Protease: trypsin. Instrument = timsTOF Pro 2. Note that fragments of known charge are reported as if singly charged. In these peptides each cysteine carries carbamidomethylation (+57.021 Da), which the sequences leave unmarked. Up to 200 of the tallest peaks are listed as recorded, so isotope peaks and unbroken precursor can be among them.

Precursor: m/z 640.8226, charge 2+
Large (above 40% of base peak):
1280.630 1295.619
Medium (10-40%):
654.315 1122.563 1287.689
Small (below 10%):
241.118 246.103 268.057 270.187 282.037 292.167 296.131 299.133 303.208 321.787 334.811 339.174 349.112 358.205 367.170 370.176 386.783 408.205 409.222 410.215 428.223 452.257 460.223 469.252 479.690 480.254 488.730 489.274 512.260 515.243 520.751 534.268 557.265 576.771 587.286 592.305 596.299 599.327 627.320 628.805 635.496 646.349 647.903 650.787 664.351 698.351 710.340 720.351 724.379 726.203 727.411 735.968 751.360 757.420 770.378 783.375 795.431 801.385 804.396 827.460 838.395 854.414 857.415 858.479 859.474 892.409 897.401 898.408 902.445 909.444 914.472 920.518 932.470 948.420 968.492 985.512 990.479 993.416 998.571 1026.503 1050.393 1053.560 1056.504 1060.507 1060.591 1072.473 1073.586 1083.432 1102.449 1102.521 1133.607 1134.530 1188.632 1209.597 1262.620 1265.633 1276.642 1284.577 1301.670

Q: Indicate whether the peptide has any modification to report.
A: Negative.

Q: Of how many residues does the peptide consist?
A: Residues: 12.

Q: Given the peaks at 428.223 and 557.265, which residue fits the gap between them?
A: With a residue mass of 129.043, glutamate (E) matches the gap of 129.042.

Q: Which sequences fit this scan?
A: ASHALFPEHSGK
Confidence: 0.99

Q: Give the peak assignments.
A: b3 (296.13), a4 (339.17), b4 (367.17), y4-H2O (410.22), y4 (428.22), a5 (452.26), int(HALF) (469.25), b5 (480.25), y5 (557.27), y11-H2O²⁺ (596.30), a6 (599.33), b6 (627.32), y6 (654.32), b7 (724.38), y7-H2O (783.38), y7 (801.39), y8 (914.47), y9 (985.51), b9 (990.48), y10 (1122.56), b11 (1134.53), y11 (1209.60), parent (1280.63)

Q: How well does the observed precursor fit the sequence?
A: Since the calculated m/z is 640.8227, the error works out to -0.2 ppm.

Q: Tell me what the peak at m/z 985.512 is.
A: Ion: y9. m/z: 985.512. Corresponds to the last 9 residues (ALFPEHSGK), charge 1+.